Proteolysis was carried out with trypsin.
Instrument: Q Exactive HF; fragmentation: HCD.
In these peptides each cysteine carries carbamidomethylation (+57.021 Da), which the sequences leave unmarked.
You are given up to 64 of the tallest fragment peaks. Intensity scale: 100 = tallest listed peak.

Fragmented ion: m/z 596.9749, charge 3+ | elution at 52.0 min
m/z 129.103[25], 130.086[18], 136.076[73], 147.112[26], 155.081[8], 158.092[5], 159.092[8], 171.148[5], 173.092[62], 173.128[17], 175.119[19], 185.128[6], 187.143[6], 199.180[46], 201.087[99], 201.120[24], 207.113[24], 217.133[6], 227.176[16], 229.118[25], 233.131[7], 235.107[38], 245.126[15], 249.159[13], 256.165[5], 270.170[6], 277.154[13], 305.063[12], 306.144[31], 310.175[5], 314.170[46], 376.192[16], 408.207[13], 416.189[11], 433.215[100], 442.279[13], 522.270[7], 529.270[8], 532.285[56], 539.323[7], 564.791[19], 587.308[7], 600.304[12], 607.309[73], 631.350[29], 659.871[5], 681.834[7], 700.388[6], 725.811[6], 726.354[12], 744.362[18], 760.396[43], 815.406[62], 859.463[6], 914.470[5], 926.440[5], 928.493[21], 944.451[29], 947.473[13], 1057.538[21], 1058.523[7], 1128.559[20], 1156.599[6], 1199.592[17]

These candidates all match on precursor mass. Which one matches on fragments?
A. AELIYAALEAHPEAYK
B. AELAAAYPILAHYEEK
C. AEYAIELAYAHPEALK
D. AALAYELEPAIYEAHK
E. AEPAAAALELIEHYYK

(A)
Totals of matched b and y ions: 16 for A, 3 for B, 3 for C, 6 for D and 3 for E.

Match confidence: high
Ions assigned: {"201.087": "b2", "136.076": "Y immonium", "607.309": "y5", "173.092": "a2", "815.406": "y7", "314.170": "b3", "199.180": "internal LI-CO", "235.107": "internal YA", "306.144": "internal YAA", "944.451": "y8", "147.112": "y1", "129.103": "y1-H2O", "207.113": "internal YA-CO", "1057.538": "y9", "1128.559": "y10", "564.791": "y10^2", "744.362": "y6", "130.086": "y1-NH3", "1199.592": "y11", "227.176": "internal LI", "408.207": "y7^2", "277.154": "internal IY", "249.159": "internal IY-CO", "600.304": "y11^2", "726.354": "y6-H2O", "529.270": "y9^2", "681.834": "y12^2", "185.128": "internal AL", "926.440": "y8-H2O", "256.165": "internal AAL", "310.175": "y2"}
Probable second peptide in the scan: LTKEDIDIVEVVGGGSR, charge 3, m/z 596.32; its peaks: y1 175.119, y4 376.192, y5 433.215, y6 532.285, y7 631.350, b6 700.388, y8 760.396, y9 859.463, b8 928.493